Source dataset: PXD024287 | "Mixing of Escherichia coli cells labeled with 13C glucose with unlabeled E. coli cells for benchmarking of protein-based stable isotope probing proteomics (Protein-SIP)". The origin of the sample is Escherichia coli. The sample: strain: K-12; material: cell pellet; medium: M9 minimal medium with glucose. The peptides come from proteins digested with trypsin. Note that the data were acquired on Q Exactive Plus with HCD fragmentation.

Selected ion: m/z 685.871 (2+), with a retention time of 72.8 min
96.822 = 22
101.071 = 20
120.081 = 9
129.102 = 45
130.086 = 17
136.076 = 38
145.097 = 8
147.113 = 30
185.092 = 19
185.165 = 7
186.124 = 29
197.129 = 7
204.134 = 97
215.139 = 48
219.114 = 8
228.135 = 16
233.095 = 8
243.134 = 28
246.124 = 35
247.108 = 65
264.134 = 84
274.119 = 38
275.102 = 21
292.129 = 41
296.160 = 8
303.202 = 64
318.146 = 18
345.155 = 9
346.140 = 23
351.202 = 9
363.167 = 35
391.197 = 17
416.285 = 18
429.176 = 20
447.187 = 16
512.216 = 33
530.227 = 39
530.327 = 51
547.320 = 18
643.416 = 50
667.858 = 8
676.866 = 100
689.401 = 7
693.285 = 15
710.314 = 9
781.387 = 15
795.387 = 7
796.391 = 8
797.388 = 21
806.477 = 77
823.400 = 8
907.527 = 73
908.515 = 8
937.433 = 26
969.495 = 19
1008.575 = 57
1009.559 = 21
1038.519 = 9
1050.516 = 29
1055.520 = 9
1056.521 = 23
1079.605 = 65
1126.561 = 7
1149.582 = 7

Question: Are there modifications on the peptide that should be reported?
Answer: No, none to report.

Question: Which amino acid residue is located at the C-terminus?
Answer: That is lysine (K).

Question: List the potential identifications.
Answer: QYATTYINIVGK (confident, 99%)

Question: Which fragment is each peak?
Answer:
147.11	y1
204.13	y2
303.20	y3
416.29	y4
530.33	y5
643.42	y6
806.48	y7
907.53	y8
1008.58	y9
1079.61	y10
292.13	b2
363.17	b3
129.10	y1-H2O
130.09	y1-NH3
186.12	y2-H2O
274.12	b2-H2O
275.10	b2-NH3
345.16	b3-H2O
346.14	b3-NH3
447.19	b4-NH3
710.31	b6-H2O
823.40	b7-H2O
937.43	b8-H2O
1050.52	b9-H2O
1149.58	b10-H2O
101.07	a1
264.13	a2
676.87	parent-H2O(2+)
228.14	int(IN)
391.20	int(YIN)
136.08	Y immonium

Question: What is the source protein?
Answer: Nus factor SuhB (suhB, P0ADG6), residues 163 to 174.

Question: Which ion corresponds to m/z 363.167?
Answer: That peak, m/z 363.167, is b3: the first 3 residues (QYA), charge 1+.

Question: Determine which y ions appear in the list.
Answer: y1, y2, y3, y4, y5, y6, y7, y8, y9 and y10.